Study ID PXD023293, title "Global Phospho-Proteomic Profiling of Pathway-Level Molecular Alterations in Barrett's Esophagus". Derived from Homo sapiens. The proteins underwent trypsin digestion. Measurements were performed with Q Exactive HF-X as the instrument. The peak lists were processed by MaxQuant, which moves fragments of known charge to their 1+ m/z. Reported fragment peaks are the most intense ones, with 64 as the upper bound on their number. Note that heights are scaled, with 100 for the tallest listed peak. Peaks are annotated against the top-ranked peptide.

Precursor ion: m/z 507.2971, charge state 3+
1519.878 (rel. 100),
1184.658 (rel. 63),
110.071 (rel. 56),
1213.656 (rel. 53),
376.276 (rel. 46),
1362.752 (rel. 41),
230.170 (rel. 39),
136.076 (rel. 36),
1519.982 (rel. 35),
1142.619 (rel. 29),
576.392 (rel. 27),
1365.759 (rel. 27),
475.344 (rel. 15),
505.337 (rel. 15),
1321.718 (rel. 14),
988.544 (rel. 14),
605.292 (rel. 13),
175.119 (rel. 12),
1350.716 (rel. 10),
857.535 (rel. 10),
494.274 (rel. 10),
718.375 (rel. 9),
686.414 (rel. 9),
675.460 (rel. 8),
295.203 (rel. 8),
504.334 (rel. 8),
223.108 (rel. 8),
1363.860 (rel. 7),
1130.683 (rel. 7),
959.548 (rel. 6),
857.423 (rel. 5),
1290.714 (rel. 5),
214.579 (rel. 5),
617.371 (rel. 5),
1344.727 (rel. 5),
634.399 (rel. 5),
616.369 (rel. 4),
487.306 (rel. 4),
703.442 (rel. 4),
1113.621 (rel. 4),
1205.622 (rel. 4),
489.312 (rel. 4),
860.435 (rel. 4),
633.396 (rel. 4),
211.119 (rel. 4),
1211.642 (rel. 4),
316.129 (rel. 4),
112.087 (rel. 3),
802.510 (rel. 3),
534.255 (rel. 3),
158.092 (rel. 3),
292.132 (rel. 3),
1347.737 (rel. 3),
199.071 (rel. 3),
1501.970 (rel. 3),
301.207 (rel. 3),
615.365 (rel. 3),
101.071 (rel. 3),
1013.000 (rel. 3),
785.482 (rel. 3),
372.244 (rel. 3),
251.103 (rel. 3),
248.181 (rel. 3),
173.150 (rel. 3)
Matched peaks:
175.119 y(1) +R
295.203 y(3)^2 +GK(+229.16)
703.442 y(5) +GG
802.510 y(6) +V
1130.683 y(10)
534.255 b(3) +(+229.16)-C(+57.02)GS
605.292 b(4) +A
718.375 b(5) +I
158.092 y(1)-NH3
686.414 y(5)-NH3
785.482 y(6)-NH3
1519.878 prec
112.087 imm R-NH3
230.170 whole tag
Matches:
1. (+229.16)-C(+57.02)GSAIVGGGK(+229.16)R, 90%
Formula: C58[13C]8H116N18[15N]2O18S
Theoretical neutral mass: 1518.8706 Da
Intensity explained: 25%
Source protein: Keratin, type II cytoskeletal 4 (KRT4, P19013)
Protein positions: 17-27
Organism: Homo sapiens
Measured neutral mass: 1518.869 Da
Residues the ladder does not order: G2-S3, G9-K10